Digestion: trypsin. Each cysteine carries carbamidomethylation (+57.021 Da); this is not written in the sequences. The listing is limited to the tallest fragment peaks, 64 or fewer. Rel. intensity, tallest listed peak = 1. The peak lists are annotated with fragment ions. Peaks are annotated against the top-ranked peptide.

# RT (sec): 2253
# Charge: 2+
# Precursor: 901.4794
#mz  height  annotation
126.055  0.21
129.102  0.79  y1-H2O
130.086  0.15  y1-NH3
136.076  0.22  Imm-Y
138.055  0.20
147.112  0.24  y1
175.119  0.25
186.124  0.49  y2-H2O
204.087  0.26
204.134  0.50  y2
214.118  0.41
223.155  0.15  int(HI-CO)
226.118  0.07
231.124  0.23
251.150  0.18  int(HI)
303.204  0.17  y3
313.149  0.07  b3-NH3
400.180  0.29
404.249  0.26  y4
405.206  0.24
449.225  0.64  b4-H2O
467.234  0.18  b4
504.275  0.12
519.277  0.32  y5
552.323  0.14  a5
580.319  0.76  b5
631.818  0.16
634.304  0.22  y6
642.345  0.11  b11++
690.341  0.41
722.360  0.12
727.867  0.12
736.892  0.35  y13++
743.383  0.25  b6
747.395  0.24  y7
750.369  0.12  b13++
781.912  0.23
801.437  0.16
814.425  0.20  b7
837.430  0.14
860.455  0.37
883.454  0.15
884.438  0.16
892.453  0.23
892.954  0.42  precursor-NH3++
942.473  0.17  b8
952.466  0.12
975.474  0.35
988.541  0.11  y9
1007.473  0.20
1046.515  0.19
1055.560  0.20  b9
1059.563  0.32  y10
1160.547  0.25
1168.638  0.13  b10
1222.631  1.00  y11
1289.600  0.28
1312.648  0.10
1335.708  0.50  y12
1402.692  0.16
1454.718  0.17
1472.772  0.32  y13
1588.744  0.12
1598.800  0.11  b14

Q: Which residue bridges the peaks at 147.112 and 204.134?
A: The match is glycine (G): gap 57.022, residue mass 57.021.

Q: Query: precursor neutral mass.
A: It is 1800.944 Da, since (m/z − 1.00728) × 2 gives that value.

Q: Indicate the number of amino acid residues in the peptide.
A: Its length is 16 residues.

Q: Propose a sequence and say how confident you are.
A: SNKHIYAQIIDDTVGK
Conf.: very high, 99%